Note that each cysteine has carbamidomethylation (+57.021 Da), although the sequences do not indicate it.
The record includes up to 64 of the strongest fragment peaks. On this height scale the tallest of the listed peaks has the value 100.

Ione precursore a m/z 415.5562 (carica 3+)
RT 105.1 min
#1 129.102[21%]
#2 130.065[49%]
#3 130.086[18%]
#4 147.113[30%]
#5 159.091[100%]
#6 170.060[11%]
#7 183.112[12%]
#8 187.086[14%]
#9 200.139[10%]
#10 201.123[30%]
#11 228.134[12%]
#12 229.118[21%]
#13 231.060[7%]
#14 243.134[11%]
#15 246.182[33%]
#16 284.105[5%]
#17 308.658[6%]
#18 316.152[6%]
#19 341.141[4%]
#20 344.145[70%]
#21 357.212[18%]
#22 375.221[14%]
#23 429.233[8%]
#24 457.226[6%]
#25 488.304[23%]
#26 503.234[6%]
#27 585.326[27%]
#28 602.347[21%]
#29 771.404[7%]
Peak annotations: Imm-W at 159.091, b3 at 344.145, y2 at 246.182, y1 at 147.113, a2 at 201.123, y5-NH3 at 585.326, y4 at 488.304, b2 at 229.118, y5 at 602.347, y1-H2O at 129.102, y1-NH3 at 130.086, y3-H2O at 357.212, y3 at 375.221, int. NL at 228.134, int. LE at 243.134, int. NL-CO at 200.139, a4 at 429.233, y6-NH3 at 771.404, int. DD at 231.060, a3 at 316.152, b4 at 457.226
Assignment: IDDIWNLEVK
Chance of being right: 99%
Next best: n/a
Molecular formula: C57H89N13O18
Calculated mass: 1243.6449 Da
Precursor mass error: +1.5 ppm
Bond coverage: 8 of 9
Organism: Homo sapiens

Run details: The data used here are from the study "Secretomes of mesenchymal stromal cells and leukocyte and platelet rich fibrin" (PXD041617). The biological material was derived from Homo sapiens. Experimental condition: material: L-PRF conditioned medium; extract: conditioned medium, 3 kDa ultrafiltration. The protease here was trypsin. Recorded with HCD fragmentation (instrument: LTQ Orbitrap Elite).